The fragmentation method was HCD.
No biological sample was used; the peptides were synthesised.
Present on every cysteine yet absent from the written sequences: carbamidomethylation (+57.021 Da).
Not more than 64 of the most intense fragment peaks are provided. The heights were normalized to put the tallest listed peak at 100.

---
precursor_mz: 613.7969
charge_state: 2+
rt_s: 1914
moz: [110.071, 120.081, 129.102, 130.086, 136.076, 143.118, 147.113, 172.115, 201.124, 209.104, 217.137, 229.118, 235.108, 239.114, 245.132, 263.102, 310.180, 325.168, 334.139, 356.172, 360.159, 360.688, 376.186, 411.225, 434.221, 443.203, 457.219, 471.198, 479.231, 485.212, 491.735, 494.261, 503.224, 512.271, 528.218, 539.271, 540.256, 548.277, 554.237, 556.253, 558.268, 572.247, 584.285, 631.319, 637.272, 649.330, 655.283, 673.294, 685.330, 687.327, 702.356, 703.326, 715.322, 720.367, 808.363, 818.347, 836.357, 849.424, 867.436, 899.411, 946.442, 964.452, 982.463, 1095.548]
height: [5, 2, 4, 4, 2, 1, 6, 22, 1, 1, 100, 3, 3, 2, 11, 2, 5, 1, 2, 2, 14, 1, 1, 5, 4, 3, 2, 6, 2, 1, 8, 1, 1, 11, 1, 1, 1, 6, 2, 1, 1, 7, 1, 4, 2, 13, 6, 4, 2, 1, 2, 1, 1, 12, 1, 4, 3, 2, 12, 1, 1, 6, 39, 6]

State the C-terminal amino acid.
The residue is lysine (K).

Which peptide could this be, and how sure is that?
1. MIDFAHTTYK, 99%

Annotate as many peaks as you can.
imm H	110.07
imm F	120.08
y1-H2O+	129.10
y1-NH3+	130.09
imm Y	136.08
y1+	147.11
int ID-CO	201.12
int AH	209.10
a2+	217.14
int ID	229.12
int DF-CO	235.11
int HT	239.11
b2+	245.13
int DF	263.10
y2+	310.18
y5++	325.17
int DFA	334.14
int FAH	356.17
b3+	360.16
y6++	360.69
int IDF	376.19
y3+	411.23
y7++	434.22
int FAHT	457.22
int DFAH	471.20
y8++	491.74
y4-H2O+	494.26
int HTTY	503.22
y4+	512.27
y9-H2O++	539.27
y9++	548.28
y5-H2O+	631.32
y5+	649.33
a6+	687.33
y6-H2O+	702.36
b6+	715.32
y6+	720.37
y7-H2O+	849.42
y7+	867.44
b8-H2O+	899.41
y8-H2O+	964.45
y8+	982.46
y9+	1095.55

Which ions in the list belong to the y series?
y1, y2, y3, y4, y5, y6, y7, y8 and y9.

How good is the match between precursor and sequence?
Error -0.7 ppm vs. calculated m/z 613.7973.

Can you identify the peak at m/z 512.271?
The peak at m/z 512.271 comes from y4+, that is, the last 4 residues (TTYK), charge 1+.

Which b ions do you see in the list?
b2, b3 and b6.